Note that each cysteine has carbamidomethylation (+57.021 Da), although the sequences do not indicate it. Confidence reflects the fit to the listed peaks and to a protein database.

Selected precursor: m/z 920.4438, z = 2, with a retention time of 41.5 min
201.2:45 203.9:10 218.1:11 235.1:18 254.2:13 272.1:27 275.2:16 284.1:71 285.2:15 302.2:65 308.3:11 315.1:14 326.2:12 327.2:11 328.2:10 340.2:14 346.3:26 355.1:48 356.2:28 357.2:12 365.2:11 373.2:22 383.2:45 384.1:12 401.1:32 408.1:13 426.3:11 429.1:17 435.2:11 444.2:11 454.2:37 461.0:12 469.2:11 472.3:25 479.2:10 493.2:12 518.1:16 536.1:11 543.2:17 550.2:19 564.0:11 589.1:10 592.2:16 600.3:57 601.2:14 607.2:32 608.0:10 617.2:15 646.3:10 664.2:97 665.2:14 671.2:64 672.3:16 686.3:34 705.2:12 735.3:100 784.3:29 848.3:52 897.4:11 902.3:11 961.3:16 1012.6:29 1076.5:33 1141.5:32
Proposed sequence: AETVAYEDLLAGGGM[+15.9949]AGAK
Match confidence: 99%
Alternatives: none
PTMs: oxidation on M15
Share of listed intensity explained: 53%
Backbone bonds with an ion: 15 of 18
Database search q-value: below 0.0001
Observed mass: 1838.873 Da
Order not fixed by the main ion series: A1-E2, Y6-E7, A18-K19
Annotation: b2 = 201.2 | y2 = 218.1 | y3 = 275.2 | b3-H2O = 284.1 | b3 = 302.2 | y4 = 346.3 | a4 = 373.2 | b4-H2O = 383.2 | b4-H2O iso1 = 384.1 | b4 = 401.1 | a5 = 444.2 | b5-H2O = 454.2 | b5 = 472.3 | y5 = 493.2 | y6 = 550.2 | y7 = 607.2 | y7 iso1 = 608.0 | b6-H2O = 617.2 | y8-H2O = 646.3 | y8 = 664.2 | y8 iso1 = 665.2 | y9 = 735.3 | y10 = 848.3 | y11 = 961.3 | y12 = 1076.5

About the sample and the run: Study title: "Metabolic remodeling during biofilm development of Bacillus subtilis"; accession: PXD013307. Source organism: Bacillus subtilis subsp. subtilis NCIB 3610 = ATCC 6051 = DSM 10. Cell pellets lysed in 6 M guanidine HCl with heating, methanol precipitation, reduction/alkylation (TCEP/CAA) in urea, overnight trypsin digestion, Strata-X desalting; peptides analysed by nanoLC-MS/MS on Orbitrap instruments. Conditions of this sample: strain: NCIB 3610; material: pellicle biofilm cells; time: 28 h. Enzymatic digestion was performed using trypsin. Fragment ions were generated by HCD. MS2 resolution: low (0.5 m/z tolerance).